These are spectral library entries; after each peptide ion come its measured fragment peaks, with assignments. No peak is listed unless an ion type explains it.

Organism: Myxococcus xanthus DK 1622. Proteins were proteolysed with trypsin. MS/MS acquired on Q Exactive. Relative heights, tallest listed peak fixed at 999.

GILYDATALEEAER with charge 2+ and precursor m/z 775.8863
mass: 136.076 y: 435 label: imm(Y)
mass: 143.118 y: 581 label: a2
mass: 171.113 y: 699 label: b2
mass: 173.092 y: 133 label: internal-AT
mass: 175.119 y: 333 label: y1
mass: 199.181 y: 164 label: internal-IL-CO
mass: 227.175 y: 127 label: internal-IL
mass: 249.160 y: 312 label: internal-LY-CO
mass: 251.104 y: 40 label: internal-YD-CO
mass: 277.156 y: 54 label: internal-LY
mass: 279.097 y: 67 label: internal-YD
mass: 284.198 y: 537 label: b3
mass: 350.133 y: 39 label: internal-YDA
mass: 375.200 y: 158 label: y3
mass: 392.183 y: 191 label: internal-LYD
mass: 486.234 y: 44 label: y4-H2O
mass: 504.242 y: 205 label: y4
mass: 633.285 y: 224 label: y5
mass: 746.367 y: 447 label: y6
mass: 817.406 y: 459 label: y7
mass: 918.453 y: 608 label: y8
mass: 971.472 y: 67 label: y9-H2O
mass: 989.487 y: 606 label: y9
mass: 1086.515 y: 50 label: y10-H2O
mass: 1104.516 y: 999 label: y10
mass: 1267.580 y: 705 label: y11
mass: 1380.660 y: 130 label: y12
Estimated confidence: 99%

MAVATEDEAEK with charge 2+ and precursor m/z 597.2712
mass: 84.081 y: 142 label: imm(K-NH3)
mass: 104.053 y: 415 label: imm(M)
mass: 129.102 y: 217 label: y1-H2O
mass: 130.086 y: 46 label: y1-NH3
mass: 143.118 y: 179 label: internal-AV-CO
mass: 145.097 y: 14 label: internal-AT-CO
mass: 147.113 y: 135 label: y1
mass: 171.113 y: 128 label: internal-AV
mass: 173.091 y: 17 label: internal-AT
mass: 175.090 y: 662 label: a2
mass: 201.087 y: 15 label: internal-EA
mass: 203.085 y: 999 label: b2
mass: 231.098 y: 20 label: internal-TE
mass: 242.150 y: 18 label: internal-AVA
mass: 245.076 y: 18 label: internal-ED
mass: 258.145 y: 28 label: y2-H2O
mass: 276.155 y: 57 label: y2
mass: 302.154 y: 265 label: b3
mass: 316.115 y: 24 label: internal-DEA
mass: 346.123 y: 20 label: internal-TED
mass: 347.192 y: 121 label: y3
mass: 437.693 y: 18 label: y8-H2O++
mass: 445.156 y: 21 label: internal-EDEA
mass: 458.227 y: 27 label: y4-H2O
mass: 476.233 y: 114 label: y4
mass: 487.226 y: 24 label: y9-H2O++
mass: 591.262 y: 109 label: y5
mass: 720.306 y: 115 label: y6
mass: 821.351 y: 355 label: y7
mass: 874.377 y: 70 label: y8-H2O
mass: 892.388 y: 466 label: y8
mass: 991.454 y: 198 label: y9
mass: 1062.501 y: 101 label: y10
Estimated confidence: 99%

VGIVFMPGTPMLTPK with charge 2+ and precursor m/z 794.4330
mass: 120.081 y: 195 label: imm(F)
mass: 129.103 y: 274 label: a2
mass: 147.113 y: 88 label: y1
mass: 157.097 y: 68 label: b2
mass: 244.166 y: 142 label: y2
mass: 270.181 y: 569 label: b3
mass: 341.255 y: 122 label: a4
mass: 342.185 y: 71 label: internal-PML
mass: 345.214 y: 111 label: y3
mass: 369.251 y: 89 label: b4
mass: 417.250 y: 138 label: internal-GIVF
mass: 443.232 y: 86 label: internal-TPML
mass: 488.324 y: 72 label: a5
mass: 516.321 y: 70 label: b5
mass: 597.306 y: 82 label: internal-PGTPML
mass: 686.391 y: 181 label: y6
mass: 941.512 y: 999 label: y9
mass: 1072.552 y: 260 label: y10
mass: 1219.622 y: 253 label: y11
Estimated confidence: 99%

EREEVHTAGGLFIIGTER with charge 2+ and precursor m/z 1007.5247
mass: 158.093 y: 29 label: y1-NH3
mass: 175.119 y: 321 label: y1
mass: 228.134 y: 86 label: internal-GGL
mass: 269.124 y: 43 label: b2-NH3
mass: 286.151 y: 27 label: b2
mass: 299.171 y: 122 label: internal-AGGL
mass: 358.162 y: 38 label: internal-EEV
mass: 387.201 y: 33 label: a3
mass: 415.193 y: 40 label: b3
mass: 462.231 y: 49 label: y4
mass: 544.236 y: 125 label: b4
mass: 663.828 y: 45 label: b12++
mass: 763.340 y: 30 label: b6-NH3
mass: 780.359 y: 36 label: b6
mass: 942.998 y: 228 label: y17++
mass: 998.517 y: 999 label: precursor-H2O++
mass: 1133.628 y: 88 label: y11
mass: 1371.731 y: 93 label: y13
mass: 1470.806 y: 85 label: y14
mass: 1839.938 y: 82 label: b17
Estimated confidence: 99%